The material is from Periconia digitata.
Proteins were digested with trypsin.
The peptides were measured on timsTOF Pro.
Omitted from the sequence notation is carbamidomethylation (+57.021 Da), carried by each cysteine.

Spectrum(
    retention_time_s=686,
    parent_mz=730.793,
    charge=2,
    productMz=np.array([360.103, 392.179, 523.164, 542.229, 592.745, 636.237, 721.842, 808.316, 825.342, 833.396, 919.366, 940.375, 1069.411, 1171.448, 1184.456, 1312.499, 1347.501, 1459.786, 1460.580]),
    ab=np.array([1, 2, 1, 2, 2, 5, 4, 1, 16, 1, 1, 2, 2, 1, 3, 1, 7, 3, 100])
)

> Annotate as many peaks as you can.
y4	542.229
y7 +PAD	825.342
y8 +D	940.375
y9 +E	1069.411
y11 +YD	1347.501
b3 +LYD	392.179
b8	919.366
b10 +HD	1171.448
y7-NH3	808.316
prec	1460.580
int DED	360.103
int YDED	523.164

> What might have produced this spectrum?
LYDEDPADHDDR
Confidence: 99%

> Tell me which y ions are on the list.
y4, y7, y8, y9 and y11.

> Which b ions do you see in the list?
b3, b8 and b10.

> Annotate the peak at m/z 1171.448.
Identity of m/z 1171.448: b10 - the first 10 residues (LYDEDPADHD), charge 1+.

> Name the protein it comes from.
C2 domain-containing protein (PDIGIT_LOCUS14959, A0A9W4UUL3), residues 152 to 163.